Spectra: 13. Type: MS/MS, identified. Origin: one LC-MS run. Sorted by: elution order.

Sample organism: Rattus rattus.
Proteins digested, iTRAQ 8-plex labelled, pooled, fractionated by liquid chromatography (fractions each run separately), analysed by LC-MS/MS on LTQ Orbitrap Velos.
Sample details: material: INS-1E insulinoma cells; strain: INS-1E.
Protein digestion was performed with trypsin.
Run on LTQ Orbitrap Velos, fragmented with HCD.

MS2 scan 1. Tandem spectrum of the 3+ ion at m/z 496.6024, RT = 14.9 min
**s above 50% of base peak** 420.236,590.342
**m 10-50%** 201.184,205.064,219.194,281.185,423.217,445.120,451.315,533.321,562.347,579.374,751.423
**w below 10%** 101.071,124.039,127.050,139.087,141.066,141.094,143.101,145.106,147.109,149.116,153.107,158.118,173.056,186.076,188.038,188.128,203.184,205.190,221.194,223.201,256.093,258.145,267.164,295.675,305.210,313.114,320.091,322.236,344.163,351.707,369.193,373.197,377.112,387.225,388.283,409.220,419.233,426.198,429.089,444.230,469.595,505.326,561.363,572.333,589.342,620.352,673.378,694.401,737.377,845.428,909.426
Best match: (itraq8)-DLGM(ox)GDQK(itraq8) [99%]
Neutral mass: 1486.785 Da
Ion assignments:
101.071,imm Q
173.056,internal GD
205.064,internal GM(ox)
305.210,whole tag
320.091,internal M(ox)GD
377.112,internal GM(ox)GD
420.236,b1
451.315,y1
505.326,a2
533.321,b2
561.363,y2-H2O
562.347,a3
572.333,b3-H2O
579.374,y2
590.342,b3
673.378,b4-CH4SO
694.401,y3
737.377,b4
751.423,y4
845.428,b6-CH4SO
909.426,b6

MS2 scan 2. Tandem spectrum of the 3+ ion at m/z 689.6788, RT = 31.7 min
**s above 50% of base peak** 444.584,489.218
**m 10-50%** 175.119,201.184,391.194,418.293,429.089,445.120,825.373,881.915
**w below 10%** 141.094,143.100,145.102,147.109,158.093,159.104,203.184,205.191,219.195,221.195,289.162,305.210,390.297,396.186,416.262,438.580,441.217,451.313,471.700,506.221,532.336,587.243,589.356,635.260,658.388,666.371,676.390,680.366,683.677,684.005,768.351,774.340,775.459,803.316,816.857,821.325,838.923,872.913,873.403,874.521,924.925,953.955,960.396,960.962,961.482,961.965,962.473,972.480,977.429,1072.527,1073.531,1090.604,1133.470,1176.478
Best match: (itraq8)-LNGSVVTDGEREDSER [99%]
Neutral mass: 2066.015 Da
Ion assignments:
158.093,y1-NH3
175.119,y1
305.210,whole tag
390.297,a1
391.194,y3
396.186,y6^2
418.293,b1
489.218,y8^2
506.221,y4
532.336,b2
589.356,b3
635.260,y5
658.388,b4-H2O
676.390,b4
683.677,p-H2O^3
684.005,p-NH3^3
768.351,y14^2
774.340,y6-NH3
775.459,b5
816.857,y15-NH3^2
825.373,y15^2
838.923,b13^2
874.521,b6
960.396,y8-NH3
977.429,y8
1090.604,b8
1176.478,y10-NH3

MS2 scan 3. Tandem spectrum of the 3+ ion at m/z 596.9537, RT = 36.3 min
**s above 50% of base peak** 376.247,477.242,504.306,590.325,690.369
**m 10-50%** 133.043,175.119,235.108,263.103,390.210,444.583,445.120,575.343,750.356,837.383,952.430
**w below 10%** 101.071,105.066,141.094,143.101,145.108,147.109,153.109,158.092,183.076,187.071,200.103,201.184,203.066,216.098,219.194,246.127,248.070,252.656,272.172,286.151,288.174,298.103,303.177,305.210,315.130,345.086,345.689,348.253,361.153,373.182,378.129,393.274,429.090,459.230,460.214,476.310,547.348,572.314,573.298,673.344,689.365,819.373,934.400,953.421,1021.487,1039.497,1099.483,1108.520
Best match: (itraq8)-AQADFDSC(cam)ISSQR [99%]
Neutral mass: 1787.839 Da
Ion assignments:
101.071,imm Q
133.043,imm C(cam)
158.092,y1-NH3
175.119,y1
187.071,internal AD
200.103,internal QA
203.066,internal DS
216.098,internal SQ
235.108,internal DF-CO
248.070,internal SC(cam)
263.103,internal DF
286.151,y2-NH3
303.177,y2
305.210,whole tag
315.130,internal QAD
348.253,a1
361.153,internal SC(cam)I
373.182,y3-NH3
376.247,b1
378.129,internal DFD
390.210,y3
459.230,y4-H2O
460.214,y4-NH3
476.310,a2
477.242,y4
504.306,b2
547.348,a3
572.314,y5-H2O
573.298,y5-NH3
575.343,b3
590.325,y5
673.344,b4-NH3
690.369,b4
750.356,y6
819.373,y7-H2O
837.383,y7
934.400,y8-H2O
1021.487,b7-H2O
1039.497,b7
1099.483,y9

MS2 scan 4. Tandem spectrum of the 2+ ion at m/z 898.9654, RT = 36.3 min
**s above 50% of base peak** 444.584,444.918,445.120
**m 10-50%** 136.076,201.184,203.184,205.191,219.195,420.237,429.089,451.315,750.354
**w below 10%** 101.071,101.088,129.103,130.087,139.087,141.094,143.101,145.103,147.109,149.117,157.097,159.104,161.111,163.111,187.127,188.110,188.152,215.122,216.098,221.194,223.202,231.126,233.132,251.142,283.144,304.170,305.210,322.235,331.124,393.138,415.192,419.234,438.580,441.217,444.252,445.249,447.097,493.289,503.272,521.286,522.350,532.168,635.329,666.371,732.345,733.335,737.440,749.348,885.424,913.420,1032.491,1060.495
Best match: (itraq8)-DTNDYFSQAK(itraq8) [99%]
Neutral mass: 1795.916 Da
Ion assignments:
101.071,imm Q
136.076,imm Y
305.210,whole tag
331.124,internal TND
393.138,internal NDY
420.237,b1
451.315,y1
493.289,a2
503.272,b2-H2O
521.286,b2
522.350,y2
635.329,b3
732.345,b4-H2O
733.335,b4-NH3
737.440,y4
750.354,b4
885.424,a5
913.420,b5
1032.491,a6
1060.495,b6

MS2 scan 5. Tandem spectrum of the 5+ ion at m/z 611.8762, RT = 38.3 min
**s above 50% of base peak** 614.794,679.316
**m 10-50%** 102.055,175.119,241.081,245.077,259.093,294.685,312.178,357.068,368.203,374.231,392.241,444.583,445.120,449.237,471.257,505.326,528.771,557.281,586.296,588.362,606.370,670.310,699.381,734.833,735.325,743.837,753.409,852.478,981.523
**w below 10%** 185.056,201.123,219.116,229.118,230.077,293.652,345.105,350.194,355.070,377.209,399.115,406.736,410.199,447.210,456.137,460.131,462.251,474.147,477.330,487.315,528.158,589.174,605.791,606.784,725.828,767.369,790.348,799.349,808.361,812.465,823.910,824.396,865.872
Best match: (itraq8)-SLTM(ox)VEDNDDEEEDGDELLHHHR [99%]
Neutral mass: 3054.345 Da
Ion assignments:
102.055,imm E
175.119,y1
201.123,internal VE-CO
229.118,internal VE
230.077,internal DN
241.081,internal EE-H2O
245.077,internal ED
259.093,internal EE
293.652,y4^2
312.178,y2
345.105,internal DND
350.194,y5^2
392.241,b1
406.736,y6^2
410.199,y10^3
449.237,y3
460.131,internal DNDD
462.251,y7-H2O^2
471.257,y7^2
474.147,internal EDND
477.330,a2
487.315,b2-H2O
505.326,b2
528.771,y8^2
557.281,y9^2
586.296,y4
588.362,b3-H2O
605.791,y10-H2O^2
606.370,b3
614.794,y10^2
670.310,y11-H2O^2
679.316,y11^2
699.381,y5
734.833,y12-H2O^2
735.325,y12-H2O^2 M+1
743.837,y12^2
753.409,b4
799.349,y13-H2O^2
808.361,y13^2
812.465,y6
852.478,b5
865.872,y14^2
981.523,b6

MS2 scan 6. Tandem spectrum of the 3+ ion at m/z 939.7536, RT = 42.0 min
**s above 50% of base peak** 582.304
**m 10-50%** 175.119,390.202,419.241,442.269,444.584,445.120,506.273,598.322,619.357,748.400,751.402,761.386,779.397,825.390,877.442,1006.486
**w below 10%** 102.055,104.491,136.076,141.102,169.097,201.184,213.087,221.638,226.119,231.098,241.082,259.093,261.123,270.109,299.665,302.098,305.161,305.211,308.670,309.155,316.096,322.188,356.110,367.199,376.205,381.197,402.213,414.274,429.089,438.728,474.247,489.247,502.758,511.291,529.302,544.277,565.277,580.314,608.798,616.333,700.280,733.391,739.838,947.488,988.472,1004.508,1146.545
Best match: (itraq8)-HSSYPAGTEEDEGM(ox)EEELSPFR [99%]
Neutral mass: 2816.239 Da
Ion assignments:
102.055,imm E
136.076,imm Y
141.102,internal PA-CO
169.097,internal PA
175.119,y1
213.087,internal TE-H2O
221.638,b1^2
226.119,internal PAG
231.098,internal TE
241.082,internal EE-H2O
259.093,internal EE
261.123,internal YP
299.665,b3-H2O^2
302.098,internal DEG
305.161,y2-NH3
305.211,whole tag
308.670,b3^2
322.188,y2
381.197,b4-H2O^2
390.202,b4^2
402.213,y3-NH3
414.274,a1
419.241,y3
438.728,b5^2
442.269,b1
474.247,b6^2
489.247,y4-NH3
502.758,b7^2
506.273,y4
511.291,b2-H2O
529.302,b2
544.277,b8-H2O^2
598.322,b3-H2O
608.798,b9-H2O^2
616.333,b3
619.357,y5
739.838,b11^2
748.400,y6
751.402,a4
761.386,b4-H2O
779.397,b4
877.442,y7
947.488,b6
988.472,y8-H2O
1004.508,b7
1006.486,y8
1146.545,y10-CH4SO

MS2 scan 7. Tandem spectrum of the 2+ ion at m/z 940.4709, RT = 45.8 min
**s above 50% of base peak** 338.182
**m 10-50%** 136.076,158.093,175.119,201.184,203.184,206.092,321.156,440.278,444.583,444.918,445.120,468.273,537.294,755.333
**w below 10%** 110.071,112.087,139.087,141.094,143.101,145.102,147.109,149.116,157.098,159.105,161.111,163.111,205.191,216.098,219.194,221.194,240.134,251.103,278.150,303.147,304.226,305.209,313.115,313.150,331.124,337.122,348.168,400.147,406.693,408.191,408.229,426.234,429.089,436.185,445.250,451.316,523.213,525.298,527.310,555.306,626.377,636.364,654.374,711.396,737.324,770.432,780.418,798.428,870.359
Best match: (itraq8)-YSVGSLVDSQSDYR [99%]
Neutral mass: 1878.927 Da
Ion assignments:
112.087,imm R-NH3
136.076,imm Y
157.098,internal VG
158.093,y1-NH3
175.119,y1
216.098,internal SQ
305.209,whole tag
313.115,internal DSQ-H2O
321.156,y2-NH3
331.124,internal DSQ
338.182,y2
436.185,y3-NH3
440.278,a1
468.273,b1
523.213,y4-NH3
527.310,a2
537.294,b2-H2O
555.306,b2
626.377,a3
636.364,b3-H2O
654.374,b3
711.396,b4
737.324,y6-H2O
755.333,y6
770.432,a5
780.418,b5-H2O
798.428,b5
870.359,y7

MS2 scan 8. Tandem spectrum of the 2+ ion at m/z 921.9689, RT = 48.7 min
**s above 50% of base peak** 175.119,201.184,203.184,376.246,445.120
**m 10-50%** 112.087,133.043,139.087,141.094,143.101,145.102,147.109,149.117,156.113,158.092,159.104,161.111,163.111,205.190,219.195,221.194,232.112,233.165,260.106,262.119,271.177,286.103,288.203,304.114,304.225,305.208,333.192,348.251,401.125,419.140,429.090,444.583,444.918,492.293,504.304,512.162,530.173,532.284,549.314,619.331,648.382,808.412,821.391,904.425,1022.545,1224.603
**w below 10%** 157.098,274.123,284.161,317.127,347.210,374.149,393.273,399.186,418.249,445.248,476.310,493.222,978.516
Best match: (itraq8)-AQDSDTLC(cam)VGGFIR [99%]
Neutral mass: 1841.923 Da
Ion assignments:
112.087,imm R-NH3
133.043,imm C(cam)
158.092,y1-NH3
175.119,y1
262.119,internal GGF
271.177,y2-NH3
286.103,internal SDT-H2O
288.203,y2
304.114,internal SDT
305.208,whole tag
317.127,internal C(cam)VG
348.251,a1
374.149,internal C(cam)VGG
376.246,b1
418.249,y3-NH3
419.140,internal DSDT
476.310,a2
492.293,y4
504.304,b2
532.284,y5-NH3
549.314,y5
619.331,b3
648.382,y6
808.412,y7
821.391,b5
904.425,b6-H2O
1022.545,y9
1224.603,y11

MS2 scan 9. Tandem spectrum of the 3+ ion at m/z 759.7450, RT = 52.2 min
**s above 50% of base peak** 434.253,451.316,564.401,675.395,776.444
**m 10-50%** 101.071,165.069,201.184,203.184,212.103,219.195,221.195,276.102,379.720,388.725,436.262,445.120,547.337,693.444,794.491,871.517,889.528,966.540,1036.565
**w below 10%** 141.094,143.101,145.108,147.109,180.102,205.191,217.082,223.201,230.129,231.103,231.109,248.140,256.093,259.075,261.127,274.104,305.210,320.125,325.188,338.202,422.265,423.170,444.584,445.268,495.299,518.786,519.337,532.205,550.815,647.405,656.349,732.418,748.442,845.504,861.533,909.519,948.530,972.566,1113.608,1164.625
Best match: (itraq8)-EIQTLM(ox)QFGDTEIK(itraq8) [99%]
Neutral mass: 2276.213 Da
Ion assignments:
101.071,imm Q
217.082,internal DT
256.093,internal GDT-H2O
261.127,internal LM(ox)
274.104,internal GDT
276.102,internal M(ox)Q
305.210,whole tag
320.125,internal FGD
423.170,internal M(ox)QF
434.253,b1
451.316,y1
547.337,b2
564.401,y2
647.405,a3
675.395,b3
693.444,y3
748.442,a4
776.444,b4
794.491,y4
861.533,a5
871.517,b5-H2O
889.528,b5
909.519,y5
948.530,y6-H2O
966.540,y6
972.566,b6-CH4SO
1036.565,b6
1113.608,y7
1164.625,b7

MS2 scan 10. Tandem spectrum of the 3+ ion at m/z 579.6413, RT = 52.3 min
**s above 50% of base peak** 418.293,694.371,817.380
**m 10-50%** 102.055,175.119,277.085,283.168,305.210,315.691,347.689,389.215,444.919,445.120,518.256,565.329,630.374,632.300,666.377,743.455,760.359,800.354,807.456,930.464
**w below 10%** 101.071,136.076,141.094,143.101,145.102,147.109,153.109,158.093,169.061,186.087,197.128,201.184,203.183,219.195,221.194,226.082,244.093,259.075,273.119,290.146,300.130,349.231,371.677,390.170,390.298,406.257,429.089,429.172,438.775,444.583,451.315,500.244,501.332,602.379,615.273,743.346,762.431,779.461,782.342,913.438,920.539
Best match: (itraq8)-IM(ox)ELLGQNEVDR [99%]
Neutral mass: 1735.902 Da
Ion assignments:
101.071,imm Q
102.055,imm E
158.093,y1-NH3
175.119,y1
186.087,internal GQ
226.082,internal NE-H2O
244.093,internal NE
259.075,internal M(ox)E-H2O
273.119,y2-NH3
277.085,internal M(ox)E
290.146,y2
300.130,internal GQN
305.210,whole tag
371.677,y6-H2O^2
389.215,y3
390.170,internal M(ox)EL
390.298,a1
418.293,b1
429.172,internal GQNE
500.244,y4-H2O
501.332,b2-CH4SO
518.256,y4
565.329,b2
615.273,y5-NH3
630.374,b3-CH4SO
632.300,y5
666.377,a3
694.371,b3
743.455,b4-CH4SO
760.359,y6
779.461,a4
800.354,y7-NH3
807.456,b4
817.380,y7
913.438,y8-NH3
920.539,b5
930.464,y8

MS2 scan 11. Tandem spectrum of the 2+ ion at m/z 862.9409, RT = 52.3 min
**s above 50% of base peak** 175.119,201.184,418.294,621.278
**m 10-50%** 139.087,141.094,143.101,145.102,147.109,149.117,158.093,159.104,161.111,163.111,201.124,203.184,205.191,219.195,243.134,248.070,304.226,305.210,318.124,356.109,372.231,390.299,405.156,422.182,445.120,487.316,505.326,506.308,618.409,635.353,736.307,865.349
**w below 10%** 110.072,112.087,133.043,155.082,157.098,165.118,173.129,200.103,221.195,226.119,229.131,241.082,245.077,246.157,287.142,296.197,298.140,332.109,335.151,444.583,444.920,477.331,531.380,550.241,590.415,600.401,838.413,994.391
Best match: (itraq8)-LSLLEEDAQSC(cam)R [99%]
Neutral mass: 1723.867 Da
Ion assignments:
112.087,imm R-NH3
133.043,imm C(cam)
158.093,y1-NH3
173.129,internal SL-CO
175.119,y1
200.103,internal AQ
201.124,internal SL
243.134,internal LE
245.077,internal ED
248.070,internal SC(cam)
305.210,whole tag
318.124,y2-NH3
335.151,y2
390.299,a1
405.156,y3-NH3
418.294,b1
422.182,y3
477.331,a2
487.316,b2-H2O
505.326,b2
550.241,y4
590.415,a3
600.401,b3-H2O
618.409,b3
621.278,y5
736.307,y6
865.349,y7
994.391,y8

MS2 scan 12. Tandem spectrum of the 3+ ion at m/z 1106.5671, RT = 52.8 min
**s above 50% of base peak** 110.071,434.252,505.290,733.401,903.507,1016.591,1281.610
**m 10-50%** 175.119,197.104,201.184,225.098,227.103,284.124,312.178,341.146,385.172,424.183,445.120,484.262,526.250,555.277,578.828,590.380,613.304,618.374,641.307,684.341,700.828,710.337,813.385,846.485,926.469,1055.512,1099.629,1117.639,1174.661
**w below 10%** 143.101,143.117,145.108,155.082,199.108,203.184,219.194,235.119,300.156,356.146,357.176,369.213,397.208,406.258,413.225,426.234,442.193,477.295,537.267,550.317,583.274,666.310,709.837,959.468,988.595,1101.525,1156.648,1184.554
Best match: (itraq8)-EALDLGITGPEGIEISHPEELEAEATHR [99%]
Neutral mass: 3316.679 Da
Ion assignments:
110.071,imm H
155.082,internal GP
175.119,y1
197.104,internal SH-CO
199.108,internal PE-CO
225.098,internal SH
227.103,internal PE
235.119,internal HP
284.124,internal GPE
300.156,internal ALD
312.178,y2
341.146,internal GPEG
356.146,internal PEE
369.213,internal ITGP
385.172,internal TGPE
397.208,internal PEGI
406.258,a1
413.225,y3
434.252,b1
477.295,a2
484.262,y4
505.290,b2
526.250,internal PEGIE
590.380,a3
613.304,y5
618.374,b3
641.307,y11^2
684.341,y6
700.828,y12-H2O^2
709.837,y12^2
710.337,y12^2 M+1
733.401,b4
813.385,y7
846.485,b5
903.507,b6
926.469,y8
959.468,y17^2
988.595,a7
1016.591,b7
1055.512,y9
1099.629,b8-H2O
1117.639,b8
1156.648,b9-H2O
1174.661,b9
1184.554,y10
1281.610,y11

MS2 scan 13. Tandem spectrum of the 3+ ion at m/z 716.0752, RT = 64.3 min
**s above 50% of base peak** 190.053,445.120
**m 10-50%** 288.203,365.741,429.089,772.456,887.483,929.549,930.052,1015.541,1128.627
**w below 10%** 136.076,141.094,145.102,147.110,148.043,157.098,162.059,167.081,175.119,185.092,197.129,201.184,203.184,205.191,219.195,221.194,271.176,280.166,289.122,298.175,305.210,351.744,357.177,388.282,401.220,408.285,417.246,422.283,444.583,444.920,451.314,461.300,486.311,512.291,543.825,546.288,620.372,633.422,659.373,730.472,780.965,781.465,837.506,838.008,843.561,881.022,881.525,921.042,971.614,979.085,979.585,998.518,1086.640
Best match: (ac)-M(ox)VPSLK(itraq8)LQDLIEEIR [99%]
Neutral mass: 2145.204 Da
Ion assignments:
157.098,internal PS-CO
162.059,a1
167.081,internal PS-H2O
175.119,y1
185.092,internal PS
190.053,b1
197.129,internal VP
271.176,y2-NH3
280.166,internal PSL-H2O
288.203,y2
289.122,b2
298.175,internal PSL
305.210,whole tag
357.177,internal LQD
417.246,y3
546.288,y4
633.422,internal SLK(itraq8)
659.373,y5
730.472,internal PSLK(itraq8)
772.456,y6
780.965,y10^2
781.465,y10^2 M+1
837.506,y11^2
838.008,y11^2 M+1
843.561,internal PSLK(itraq8)L
881.022,y12^2
881.525,y12^2 M+1
887.483,y7
921.042,y13-NH3^2
929.549,y13^2
930.052,y13^2 M+1
971.614,internal PSLK(itraq8)LQ
979.085,y14^2
979.585,y14^2 M+1
998.518,y8-NH3
1015.541,y8
1128.627,y9